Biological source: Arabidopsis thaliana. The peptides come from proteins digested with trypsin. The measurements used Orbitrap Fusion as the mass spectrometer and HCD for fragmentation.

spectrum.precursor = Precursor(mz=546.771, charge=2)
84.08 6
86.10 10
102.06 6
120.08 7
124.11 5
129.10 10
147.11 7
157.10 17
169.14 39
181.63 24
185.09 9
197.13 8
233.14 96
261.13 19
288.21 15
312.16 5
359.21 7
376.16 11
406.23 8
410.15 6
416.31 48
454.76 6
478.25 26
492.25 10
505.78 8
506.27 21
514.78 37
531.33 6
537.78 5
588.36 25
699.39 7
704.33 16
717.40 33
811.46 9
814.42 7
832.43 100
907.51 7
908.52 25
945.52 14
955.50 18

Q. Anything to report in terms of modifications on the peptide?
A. Yes: oxidation on M1.

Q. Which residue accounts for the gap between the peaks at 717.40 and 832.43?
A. The match is aspartate (D): gap 115.03, residue mass 115.03.

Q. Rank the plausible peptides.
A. M[Oxidation]IDEGDLRK (high)

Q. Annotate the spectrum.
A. {"immonium K-NH3": 84.08, "immonium L/I": 86.10, "immonium E": 102.06, "y1-H2O+": 129.10, "y1+": 147.11, "b2-CH4SO+": 197.13, "a2+": 233.14, "b2+": 261.13, "b3-CH4SO+": 312.16, "y6++": 359.21, "b3+": 376.16, "y3+": 416.31, "prec-CH4SO++": 514.78, "y4+": 531.33, "y5+": 588.36, "y6-H2O+": 699.39, "y6+": 717.40, "y7-H2O+": 814.42, "y7+": 832.43, "y8+": 945.52}

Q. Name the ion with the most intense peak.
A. Peak m/z 832.43 -> y7+: the last 7 residues (DEGDLRK), charge 1+.

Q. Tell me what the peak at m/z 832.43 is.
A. m/z 832.43 is labelled y7+, which refers to the last 7 residues (DEGDLRK), charge 1+.

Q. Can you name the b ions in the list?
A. b2 and b3.

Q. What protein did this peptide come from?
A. Geranylgeranyl diphosphate reductase, chloroplastic (CHLP, Q9CA67), residues 370 to 378.